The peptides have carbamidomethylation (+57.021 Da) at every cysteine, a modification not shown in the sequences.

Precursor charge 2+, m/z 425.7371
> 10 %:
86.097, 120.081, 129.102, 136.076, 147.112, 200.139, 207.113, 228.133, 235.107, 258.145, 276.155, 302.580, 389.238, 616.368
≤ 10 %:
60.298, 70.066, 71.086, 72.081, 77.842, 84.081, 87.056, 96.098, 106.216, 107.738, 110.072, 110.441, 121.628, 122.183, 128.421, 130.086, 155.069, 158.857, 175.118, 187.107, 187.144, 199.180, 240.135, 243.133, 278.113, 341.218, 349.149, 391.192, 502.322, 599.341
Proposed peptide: AYNIIEK [0.99]
Monoisotopic mass: 849.4596 Da; Precursor error: +0.0 ppm; Explained intensity: 78%; Bond coverage: 5 of 6; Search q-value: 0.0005; Protein match: Importin subunit alpha (ASPBRDRAFT_69377, A0A1L9U5E8); Taxon: Aspergillus brasiliensis; Residues the ladder does not order: A1-Y2
Labelled peaks: y1 = 147.112; y2 = 276.155; y3 = 389.238; y4 = 502.322; y5 = 616.368; b2 = 235.107; b3 = 349.149; y1-H2O = 129.102; y1-NH3 = 130.086; y2-H2O = 258.145; y5-NH3 = 599.341; a2 = 207.113; int(NI-CO) = 200.139; int(NI) = 228.133; int(IE) = 243.133; int(YN) = 278.113; int(NII) = 341.218; imm K-NH3 = 84.081; imm L/I = 86.097; imm N = 87.056; imm Y = 136.076

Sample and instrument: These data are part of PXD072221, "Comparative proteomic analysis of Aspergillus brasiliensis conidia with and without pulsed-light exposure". Organism: Aspergillus brasiliensis CBS 101740. Sample details: strain: CBS 101740; material: conidia; treatment: untreated control; dose: 0 J/cm2. Enzymatic digestion was performed using trypsin. The instrument in this experiment was Q Exactive HF.